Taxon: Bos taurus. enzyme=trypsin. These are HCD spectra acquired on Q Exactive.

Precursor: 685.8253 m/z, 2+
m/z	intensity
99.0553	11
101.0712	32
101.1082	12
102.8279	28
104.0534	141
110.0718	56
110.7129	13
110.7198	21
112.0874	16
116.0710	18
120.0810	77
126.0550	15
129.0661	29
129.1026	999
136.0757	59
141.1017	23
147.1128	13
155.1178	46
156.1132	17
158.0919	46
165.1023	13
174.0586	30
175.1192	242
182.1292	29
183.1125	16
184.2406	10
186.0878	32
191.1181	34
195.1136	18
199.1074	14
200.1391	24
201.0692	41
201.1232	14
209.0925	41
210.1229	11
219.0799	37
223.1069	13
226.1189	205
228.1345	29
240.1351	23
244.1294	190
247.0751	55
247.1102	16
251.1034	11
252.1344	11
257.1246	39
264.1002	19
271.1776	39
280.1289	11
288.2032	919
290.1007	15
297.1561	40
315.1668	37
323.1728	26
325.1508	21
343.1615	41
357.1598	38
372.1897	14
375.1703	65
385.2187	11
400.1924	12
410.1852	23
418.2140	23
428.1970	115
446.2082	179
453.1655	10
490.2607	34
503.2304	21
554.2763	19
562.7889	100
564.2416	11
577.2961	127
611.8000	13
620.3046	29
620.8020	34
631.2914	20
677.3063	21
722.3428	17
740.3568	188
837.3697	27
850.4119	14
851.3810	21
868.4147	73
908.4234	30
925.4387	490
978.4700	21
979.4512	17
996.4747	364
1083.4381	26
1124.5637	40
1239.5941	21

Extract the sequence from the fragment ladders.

The precursor ion (m/z 685.8253, charge 2+) has a neutral mass of 1369.636 Da.

y series, reading in from the C-terminus, initial value water plus a proton (19.018):
y1 175.1192: +156.1014 = R
y2 288.2032: +113.0840 = L/I
y4 490.2607: +202.0575 = a gap (could be D + S, in either order)
y5 577.2961: +87.0354 = S
y6 740.3568: +163.0607 = Y
y7 868.4147: +128.0579 = Q
y8 925.4387: +57.0240 = G
y9 996.4747: +71.0360 = A
y10 1124.5637: +128.0890 = K
y11 1239.5941: +115.0304 = D
MH+ minus the last y ion: 131.05 = M

With a proton (1.007) as the starting point, the b ladder from the N-terminus reads:
b2 247.0751: +246.0678 = a gap (could be D + M, in either order)
b3 375.1703: +128.0952 = K
b4 446.2082: +71.0379 = A
b5 503.2304: +57.0222 = G
b6 631.2914: +128.0610 = Q
b ion 1083.4381: +452.1467 = a gap of unknown composition
From the last b ion up to MH+ less water: 269.19 = a gap (could be L/I + R, in either order)

From these steps alone: MDKAGQYS[gap 202.0575]LR. L stands for leucine or isoleucine, which have the same mass.

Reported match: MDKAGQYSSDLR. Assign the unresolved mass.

202.0575: SD, 202.059 by calculation
Calculated mass 1369.630 Da; observed 1369.636 Da.

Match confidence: 99%
Explained peaks:
175.1192	y1
288.2032	y2
490.2607	y4
577.2961	y5
740.3568	y6
868.4147	y7
925.4387	y8
996.4747	y9
1124.5637	y10
562.7889	y10(2+)
1239.5941	y11
620.3046	y11(2+)
247.0751	b2
375.1703	b3
446.2082	b4
503.2304	b5
631.2914	b6
1083.4381	b10
158.0919	y1-17
271.1776	y2-17
385.2187	y3-18
722.3428	y6-18
850.4119	y7-18
851.3810	y7-17
908.4234	y8-17
978.4700	y9-18
979.4512	y9-17
554.2763	y10-17(2+)
357.1598	b3-18
428.1970	b4-18
219.0799	a2
418.2140	a4
677.3063	p-17(2+)
129.0661	internal AG
186.0878	internal GQ
200.1391	internal KA
223.1069	internal YS-28
244.1294	internal DK
251.1034	internal YS
257.1246	internal AGQ
290.1007	internal SSD
315.1668	internal DKA
372.1897	internal DKAG
453.1655	internal YSSD
101.0712	imm(Q)
101.1082	imm(K)
104.0534	imm(M)
112.0874	imm(R-17)
136.0757	imm(Y)
620.8020	y11(2+) 13C